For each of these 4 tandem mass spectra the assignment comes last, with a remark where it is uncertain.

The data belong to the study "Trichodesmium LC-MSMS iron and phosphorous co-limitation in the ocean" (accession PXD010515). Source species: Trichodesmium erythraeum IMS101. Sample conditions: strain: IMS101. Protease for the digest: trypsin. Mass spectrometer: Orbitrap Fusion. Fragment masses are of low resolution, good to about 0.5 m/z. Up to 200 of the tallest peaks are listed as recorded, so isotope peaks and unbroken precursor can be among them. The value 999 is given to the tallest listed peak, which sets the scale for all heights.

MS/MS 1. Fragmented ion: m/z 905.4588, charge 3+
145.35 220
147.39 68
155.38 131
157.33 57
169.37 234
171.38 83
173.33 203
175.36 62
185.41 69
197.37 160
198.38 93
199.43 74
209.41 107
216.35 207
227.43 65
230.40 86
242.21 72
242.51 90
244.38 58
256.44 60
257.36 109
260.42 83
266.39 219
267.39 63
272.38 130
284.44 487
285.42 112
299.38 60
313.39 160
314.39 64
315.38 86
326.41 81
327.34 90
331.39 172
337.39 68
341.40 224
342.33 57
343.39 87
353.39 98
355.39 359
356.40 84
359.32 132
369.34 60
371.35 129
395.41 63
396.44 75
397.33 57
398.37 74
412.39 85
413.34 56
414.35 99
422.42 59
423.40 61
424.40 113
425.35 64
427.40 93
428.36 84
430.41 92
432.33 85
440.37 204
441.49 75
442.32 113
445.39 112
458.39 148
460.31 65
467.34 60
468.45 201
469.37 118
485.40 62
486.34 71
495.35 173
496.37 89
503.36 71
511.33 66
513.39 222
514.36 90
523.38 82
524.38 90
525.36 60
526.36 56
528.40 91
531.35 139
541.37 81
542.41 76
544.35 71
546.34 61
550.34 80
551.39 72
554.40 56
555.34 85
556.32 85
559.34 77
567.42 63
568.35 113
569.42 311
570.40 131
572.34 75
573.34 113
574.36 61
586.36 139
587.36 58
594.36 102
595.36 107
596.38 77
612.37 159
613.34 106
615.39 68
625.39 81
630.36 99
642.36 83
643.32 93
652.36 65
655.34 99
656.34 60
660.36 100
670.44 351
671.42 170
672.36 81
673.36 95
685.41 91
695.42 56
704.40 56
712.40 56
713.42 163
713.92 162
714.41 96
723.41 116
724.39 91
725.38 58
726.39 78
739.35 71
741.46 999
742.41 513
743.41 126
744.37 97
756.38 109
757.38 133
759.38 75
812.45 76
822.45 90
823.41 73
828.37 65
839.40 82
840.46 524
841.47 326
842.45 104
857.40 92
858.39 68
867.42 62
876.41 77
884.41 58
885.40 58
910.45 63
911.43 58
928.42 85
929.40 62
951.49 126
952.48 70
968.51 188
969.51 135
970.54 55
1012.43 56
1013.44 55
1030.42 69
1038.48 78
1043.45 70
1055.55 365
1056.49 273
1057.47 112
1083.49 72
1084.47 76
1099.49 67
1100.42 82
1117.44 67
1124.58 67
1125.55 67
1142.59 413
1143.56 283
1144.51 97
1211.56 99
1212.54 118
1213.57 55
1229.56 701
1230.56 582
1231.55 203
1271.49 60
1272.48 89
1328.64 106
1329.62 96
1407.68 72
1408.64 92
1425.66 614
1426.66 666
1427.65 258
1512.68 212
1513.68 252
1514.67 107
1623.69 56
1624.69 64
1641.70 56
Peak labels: 284.44 (y2); 355.39 (y3); 356.40 (y3 iso1); 371.35 (y7++); 432.33 (b5); 468.45 (y4); 531.35 (b6); 569.42 (y5); 570.40 (y5 iso1); 612.37 (b7-H2O); 630.36 (b7); 670.44 (y6); 671.42 (y6 iso1); 713.42 (y14++); 726.39 (b8-H2O); 741.46 (y7); 742.41 (y7 iso1); 822.45 (y8-H2O); 828.37 (b9-NH3); 840.46 (y8); 841.47 (y8 iso1); 928.42 (b10-H2O); 951.49 (y9-NH3); 952.48 (y9-NH3 iso1); 968.51 (y9); 969.51 (y9 iso1); 1055.55 (y10); 1142.59 (y11); 1143.56 (y11 iso1); 1229.56 (y12); 1230.56 (y12 iso1); 1328.64 (y13); 1329.62 (y13 iso1); 1425.66 (y14); 1426.66 (y14 iso1); 1512.68 (y15)
Top candidate: ATSN(deam)GVVNTTQQSPVSSSQVATTIAHK
Estimated probability: 95%
Close rivals: none close
Chemical formula: C112H188N34O44 | Error: +1.0 ppm | Organism: Trichodesmium erythraeum

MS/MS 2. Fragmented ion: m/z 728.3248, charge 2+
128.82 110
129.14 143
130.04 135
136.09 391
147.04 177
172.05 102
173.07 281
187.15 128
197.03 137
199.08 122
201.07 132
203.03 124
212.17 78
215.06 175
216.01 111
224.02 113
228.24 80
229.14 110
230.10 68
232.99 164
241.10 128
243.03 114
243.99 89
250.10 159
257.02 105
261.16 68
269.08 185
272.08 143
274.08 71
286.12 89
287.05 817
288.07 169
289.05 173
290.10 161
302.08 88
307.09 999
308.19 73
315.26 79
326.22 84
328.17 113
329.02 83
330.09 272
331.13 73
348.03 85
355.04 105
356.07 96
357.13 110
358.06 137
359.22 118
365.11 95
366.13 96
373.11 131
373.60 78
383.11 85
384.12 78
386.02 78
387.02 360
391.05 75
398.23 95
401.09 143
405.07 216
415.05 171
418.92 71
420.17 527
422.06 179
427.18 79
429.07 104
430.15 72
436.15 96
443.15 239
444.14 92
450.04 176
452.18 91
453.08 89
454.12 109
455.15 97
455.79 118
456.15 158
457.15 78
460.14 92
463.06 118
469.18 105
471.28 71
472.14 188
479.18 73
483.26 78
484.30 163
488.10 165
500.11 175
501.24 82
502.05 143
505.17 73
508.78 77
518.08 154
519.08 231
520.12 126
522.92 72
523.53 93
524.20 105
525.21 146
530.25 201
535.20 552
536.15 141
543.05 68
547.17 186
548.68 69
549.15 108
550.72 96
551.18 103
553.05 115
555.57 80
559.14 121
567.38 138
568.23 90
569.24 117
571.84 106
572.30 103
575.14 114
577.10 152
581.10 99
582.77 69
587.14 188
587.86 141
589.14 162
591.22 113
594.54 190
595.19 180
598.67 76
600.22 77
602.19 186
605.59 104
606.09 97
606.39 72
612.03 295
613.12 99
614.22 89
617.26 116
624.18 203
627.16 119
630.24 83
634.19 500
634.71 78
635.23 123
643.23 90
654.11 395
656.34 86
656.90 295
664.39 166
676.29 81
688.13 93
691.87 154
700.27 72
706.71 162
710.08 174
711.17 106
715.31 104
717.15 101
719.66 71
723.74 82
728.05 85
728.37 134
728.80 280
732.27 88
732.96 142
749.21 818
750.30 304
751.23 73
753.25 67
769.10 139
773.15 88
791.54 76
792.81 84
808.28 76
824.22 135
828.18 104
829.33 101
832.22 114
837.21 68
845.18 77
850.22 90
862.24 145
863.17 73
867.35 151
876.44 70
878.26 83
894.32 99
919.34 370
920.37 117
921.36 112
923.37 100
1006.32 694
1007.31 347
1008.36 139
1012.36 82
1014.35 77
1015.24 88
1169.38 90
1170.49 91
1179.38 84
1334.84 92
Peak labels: 136.09 (Imm-Y); 147.04 (y1); 173.07 (b2); 269.08 (b3-H2O); 287.05 (b3); 307.09 (y2); 420.17 (y3); 450.04 (b4); 519.08 (b5-H2O); 535.20 (y4); 536.15 (y4 iso1); 634.19 (y5); 749.21 (y6); 750.30 (y6 iso1); 862.24 (y7); 863.17 (y7 iso1); 919.34 (y8); 920.37 (y8 iso1); 1006.32 (y9); 1007.31 (y9 iso1); 1169.38 (y10)
Top candidate: N(deam)GNYSGIDVDIC(cam)K
Estimated probability: 95%
Close rivals: none close
Chemical formula: C60H94N16O24S | Error: +0.2 ppm | Organism: Trichodesmium erythraeum

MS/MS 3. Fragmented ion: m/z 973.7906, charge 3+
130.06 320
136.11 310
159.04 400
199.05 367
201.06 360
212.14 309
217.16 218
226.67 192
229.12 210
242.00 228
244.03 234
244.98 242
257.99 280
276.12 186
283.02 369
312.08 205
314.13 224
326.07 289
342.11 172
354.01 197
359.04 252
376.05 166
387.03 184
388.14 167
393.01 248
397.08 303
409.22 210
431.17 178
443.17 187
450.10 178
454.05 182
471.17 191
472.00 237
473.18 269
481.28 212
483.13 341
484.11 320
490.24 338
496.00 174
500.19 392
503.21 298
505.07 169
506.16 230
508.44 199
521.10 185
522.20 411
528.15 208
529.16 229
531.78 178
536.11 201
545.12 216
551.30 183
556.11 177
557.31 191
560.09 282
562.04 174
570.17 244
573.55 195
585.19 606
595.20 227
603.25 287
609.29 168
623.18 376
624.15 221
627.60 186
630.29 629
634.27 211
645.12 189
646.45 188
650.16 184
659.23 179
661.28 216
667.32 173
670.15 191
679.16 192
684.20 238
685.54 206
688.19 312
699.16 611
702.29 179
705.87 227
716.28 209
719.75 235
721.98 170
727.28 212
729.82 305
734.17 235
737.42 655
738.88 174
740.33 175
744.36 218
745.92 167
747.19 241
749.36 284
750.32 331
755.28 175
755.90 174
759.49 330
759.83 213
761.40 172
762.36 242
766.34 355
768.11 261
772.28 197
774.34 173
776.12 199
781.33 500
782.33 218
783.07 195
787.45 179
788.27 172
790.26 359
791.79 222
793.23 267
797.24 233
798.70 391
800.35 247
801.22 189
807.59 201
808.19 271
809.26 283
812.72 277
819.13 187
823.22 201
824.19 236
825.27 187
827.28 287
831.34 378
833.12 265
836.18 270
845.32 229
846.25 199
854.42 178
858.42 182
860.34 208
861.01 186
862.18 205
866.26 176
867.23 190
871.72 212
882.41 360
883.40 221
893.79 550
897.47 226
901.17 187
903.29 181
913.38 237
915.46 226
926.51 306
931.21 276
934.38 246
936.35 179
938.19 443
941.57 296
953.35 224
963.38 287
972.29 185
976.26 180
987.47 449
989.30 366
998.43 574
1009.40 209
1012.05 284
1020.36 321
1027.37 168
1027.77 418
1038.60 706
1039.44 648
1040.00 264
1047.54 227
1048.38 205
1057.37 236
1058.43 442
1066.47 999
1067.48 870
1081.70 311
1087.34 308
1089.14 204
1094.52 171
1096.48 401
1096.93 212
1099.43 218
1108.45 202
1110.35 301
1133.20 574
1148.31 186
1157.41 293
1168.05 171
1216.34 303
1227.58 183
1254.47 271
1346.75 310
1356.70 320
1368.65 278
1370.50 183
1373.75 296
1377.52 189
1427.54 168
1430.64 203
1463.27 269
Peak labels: none
Top candidate: unidentified

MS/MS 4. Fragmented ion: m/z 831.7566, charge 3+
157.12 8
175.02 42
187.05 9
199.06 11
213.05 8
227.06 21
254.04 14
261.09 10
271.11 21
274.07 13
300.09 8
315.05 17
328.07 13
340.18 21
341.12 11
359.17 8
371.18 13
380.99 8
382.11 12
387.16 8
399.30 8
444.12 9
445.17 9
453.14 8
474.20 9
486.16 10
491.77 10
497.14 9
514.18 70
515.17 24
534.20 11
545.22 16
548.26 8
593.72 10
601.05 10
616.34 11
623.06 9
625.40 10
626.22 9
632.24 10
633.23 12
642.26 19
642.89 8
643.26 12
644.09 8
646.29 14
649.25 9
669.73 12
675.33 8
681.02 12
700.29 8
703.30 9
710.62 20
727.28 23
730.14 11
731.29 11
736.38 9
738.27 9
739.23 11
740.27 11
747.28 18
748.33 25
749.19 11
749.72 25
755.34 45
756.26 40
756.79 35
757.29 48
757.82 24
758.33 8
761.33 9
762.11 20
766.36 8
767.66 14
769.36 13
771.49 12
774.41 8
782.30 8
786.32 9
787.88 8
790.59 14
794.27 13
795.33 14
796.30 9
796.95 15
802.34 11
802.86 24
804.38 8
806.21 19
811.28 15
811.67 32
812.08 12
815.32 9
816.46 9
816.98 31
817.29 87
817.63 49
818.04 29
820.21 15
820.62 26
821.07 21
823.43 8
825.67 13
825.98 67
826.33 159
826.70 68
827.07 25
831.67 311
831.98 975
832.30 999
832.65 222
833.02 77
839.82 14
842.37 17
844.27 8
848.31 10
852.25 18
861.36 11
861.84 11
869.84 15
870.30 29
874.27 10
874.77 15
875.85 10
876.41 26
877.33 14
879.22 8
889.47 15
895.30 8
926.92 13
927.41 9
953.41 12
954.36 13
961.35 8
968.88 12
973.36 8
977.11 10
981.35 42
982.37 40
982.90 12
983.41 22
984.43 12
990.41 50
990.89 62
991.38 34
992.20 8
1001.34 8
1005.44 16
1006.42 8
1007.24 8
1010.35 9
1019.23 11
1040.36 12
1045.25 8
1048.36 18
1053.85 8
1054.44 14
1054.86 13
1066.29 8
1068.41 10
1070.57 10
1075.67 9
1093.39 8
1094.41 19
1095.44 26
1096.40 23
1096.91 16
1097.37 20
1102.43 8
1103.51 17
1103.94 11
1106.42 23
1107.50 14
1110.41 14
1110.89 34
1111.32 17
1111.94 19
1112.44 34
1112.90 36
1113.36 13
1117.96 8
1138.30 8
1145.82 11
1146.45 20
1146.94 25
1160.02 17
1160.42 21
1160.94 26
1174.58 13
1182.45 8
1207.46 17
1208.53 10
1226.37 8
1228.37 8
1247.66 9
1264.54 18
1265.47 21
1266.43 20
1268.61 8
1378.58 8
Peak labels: none
Top candidate: none found